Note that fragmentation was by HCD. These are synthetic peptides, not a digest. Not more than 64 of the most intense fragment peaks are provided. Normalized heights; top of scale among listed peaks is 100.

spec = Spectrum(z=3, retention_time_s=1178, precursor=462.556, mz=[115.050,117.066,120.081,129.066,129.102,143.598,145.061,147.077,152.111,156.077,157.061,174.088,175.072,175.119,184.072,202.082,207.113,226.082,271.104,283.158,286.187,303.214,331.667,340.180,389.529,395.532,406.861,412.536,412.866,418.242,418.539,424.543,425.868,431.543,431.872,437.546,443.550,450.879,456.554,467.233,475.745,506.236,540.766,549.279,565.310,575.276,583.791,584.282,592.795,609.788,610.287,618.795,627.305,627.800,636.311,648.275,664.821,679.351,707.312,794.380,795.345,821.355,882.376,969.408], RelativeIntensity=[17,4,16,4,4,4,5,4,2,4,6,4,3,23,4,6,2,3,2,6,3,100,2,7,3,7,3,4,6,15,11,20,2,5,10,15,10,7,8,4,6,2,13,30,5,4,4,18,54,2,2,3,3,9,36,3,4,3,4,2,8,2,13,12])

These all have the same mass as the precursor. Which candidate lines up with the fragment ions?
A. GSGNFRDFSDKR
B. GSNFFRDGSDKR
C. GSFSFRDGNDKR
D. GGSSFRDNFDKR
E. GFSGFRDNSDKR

Choose D, GGSSFRDNFDKR. Counting the matched b and y ions gives 8 for A, 6 for B, 6 for C, 18 for D and 5 for E.

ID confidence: 0.99
Marked peaks:
ion	m/z
y1	175.119
y2	303.214
y2(2+)	152.111
y3	418.242
y4	565.310
y4(2+)	283.158
y5	679.351
y5(2+)	340.180
y6	794.380
y7(2+)	475.745
y8(2+)	549.279
y9(2+)	592.795
y9(3+)	395.532
y10(2+)	636.311
y10(3+)	424.543
y11(2+)	664.821
y11(3+)	443.550
b2	115.050
b3	202.082
b7	707.312
b8	821.355
y2-17	286.187
y2-17(2+)	143.598
y5-17(2+)	331.667
y7-17(2+)	467.233
y8-17(2+)	540.766
y9-18(2+)	583.791
y9-17(2+)	584.282
y10-18(2+)	627.305
y10-17(2+)	627.800
b3-18	184.072
b4-18	271.104
a3	174.088
precursor-18(3+)	456.554
int. GS-28	117.066
int. GS	145.061
int. SS-28	147.077
int. SS-18	157.061
int. SS	175.072
int. SFRD	506.236
F immonium	120.081